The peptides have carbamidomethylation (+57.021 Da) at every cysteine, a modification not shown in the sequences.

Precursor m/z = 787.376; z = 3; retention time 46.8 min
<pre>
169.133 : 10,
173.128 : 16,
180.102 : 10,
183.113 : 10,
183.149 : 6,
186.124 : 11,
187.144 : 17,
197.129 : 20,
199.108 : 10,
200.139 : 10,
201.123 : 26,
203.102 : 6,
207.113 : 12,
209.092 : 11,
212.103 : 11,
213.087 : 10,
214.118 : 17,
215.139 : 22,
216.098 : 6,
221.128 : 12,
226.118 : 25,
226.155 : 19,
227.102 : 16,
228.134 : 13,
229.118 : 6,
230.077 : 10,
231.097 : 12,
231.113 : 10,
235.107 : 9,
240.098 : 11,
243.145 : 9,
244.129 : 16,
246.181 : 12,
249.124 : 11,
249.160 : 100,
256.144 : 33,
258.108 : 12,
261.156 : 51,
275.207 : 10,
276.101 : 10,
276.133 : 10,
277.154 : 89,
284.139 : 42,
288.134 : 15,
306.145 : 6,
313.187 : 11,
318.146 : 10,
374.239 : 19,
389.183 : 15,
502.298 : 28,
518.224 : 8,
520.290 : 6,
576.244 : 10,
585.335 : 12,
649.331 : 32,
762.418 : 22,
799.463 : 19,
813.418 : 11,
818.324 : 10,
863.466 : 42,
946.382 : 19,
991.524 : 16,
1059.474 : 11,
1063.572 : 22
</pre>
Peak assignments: 261.156 is y2 | 863.466 is y8 | 649.331 is y6 | 502.298 is y5 | 762.418 is y7 | 374.239 is y3 | 799.463 is y8-CH4SO | 991.524 is y9 | 244.129 is y2-NH3 | 288.134 is b3-H2O | 389.183 is b4-H2O | 585.335 is y6-CH4SO | 318.146 is internal LM(+15.99)G | 276.101 is internal M(+15.99)GA | 243.145 is y2-H2O | 518.224 is b5-H2O | 306.145 is b3
Hits: {"ASFTEEQLSDNFQTLM(+15.99)GAINK": "highly likely, 90%"}
Modifications: oxidation on M16
Calculated mass: 2359.1002 Da
Backbone bonds with an ion: 8 of 20
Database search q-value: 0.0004
Protein: Large ribosomal subunit protein uL1 (rplA, C7G6S5)
Residues: 178-198
Species: Roseburia intestinalis
Stretches of unproven order: A1-F3, T4-F12, G17-A18, N20-K21

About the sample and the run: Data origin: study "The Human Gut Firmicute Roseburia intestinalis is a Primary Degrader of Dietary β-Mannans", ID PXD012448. The sample derives from Roseburia intestinalis L1-82. Sample conditions: strain: L1-82; genome: PRJNA30005; medium: YCFA with 0.5% acetylated galactoglucomannan; time: mid-exponential phase. Protease used: trypsin. Instrument used: Q Exactive. Fragmentation used: HCD.